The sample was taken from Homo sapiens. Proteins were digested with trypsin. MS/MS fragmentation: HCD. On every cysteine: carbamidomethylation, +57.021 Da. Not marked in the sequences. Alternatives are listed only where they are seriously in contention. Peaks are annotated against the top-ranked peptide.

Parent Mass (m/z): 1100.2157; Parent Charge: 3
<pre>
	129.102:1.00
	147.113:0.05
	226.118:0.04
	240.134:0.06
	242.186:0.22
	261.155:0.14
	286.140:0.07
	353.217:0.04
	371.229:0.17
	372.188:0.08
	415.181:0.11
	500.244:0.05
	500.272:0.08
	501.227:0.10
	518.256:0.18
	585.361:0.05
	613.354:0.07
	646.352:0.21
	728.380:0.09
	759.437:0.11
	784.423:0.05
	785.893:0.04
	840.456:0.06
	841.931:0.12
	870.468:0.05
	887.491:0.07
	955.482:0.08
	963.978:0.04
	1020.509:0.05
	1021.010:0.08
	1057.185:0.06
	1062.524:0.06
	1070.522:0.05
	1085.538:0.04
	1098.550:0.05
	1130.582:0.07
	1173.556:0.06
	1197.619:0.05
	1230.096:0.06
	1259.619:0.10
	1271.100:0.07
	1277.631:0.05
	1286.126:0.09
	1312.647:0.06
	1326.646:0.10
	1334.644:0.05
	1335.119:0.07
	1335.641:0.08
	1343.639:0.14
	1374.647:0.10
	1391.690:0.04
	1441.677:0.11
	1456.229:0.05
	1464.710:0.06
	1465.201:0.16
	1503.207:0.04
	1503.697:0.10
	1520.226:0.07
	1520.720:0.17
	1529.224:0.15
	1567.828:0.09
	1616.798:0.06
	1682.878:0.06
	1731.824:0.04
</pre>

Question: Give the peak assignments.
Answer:
147.113: y1
261.155: y2
518.256: y4
646.352: y5
759.437: y6
887.491: y7
1130.582: y9
1259.619: y10
1374.647: y11
1503.697: y12
1286.126: y21 2+
1343.639: y22 2+
1464.710: y24 2+
1529.224: y25 2+
1062.524: y26 3+
242.186: b2
371.229: b3
500.272: b4
613.354: b5
728.380: b6
1567.828: b13
784.423: b13 2+
841.931: b14 2+
1020.509: b17 2+
129.102: y1-H2O
372.188: y3-H2O
500.244: y4-H2O
501.227: y4-NH3
870.468: y7-NH3
1334.644: y22-H2O 2+
1335.119: y22-NH3 2+
1520.226: y25-H2O 2+
1520.720: y25-NH3 2+
353.217: b3-H2O
585.361: a5
1021.010: b17 2+ isotope
1465.201: y24 2+ isotope

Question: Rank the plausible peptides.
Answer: LKEEIDLLNRDLDDIEDENEQLKQENK
Confidence: secure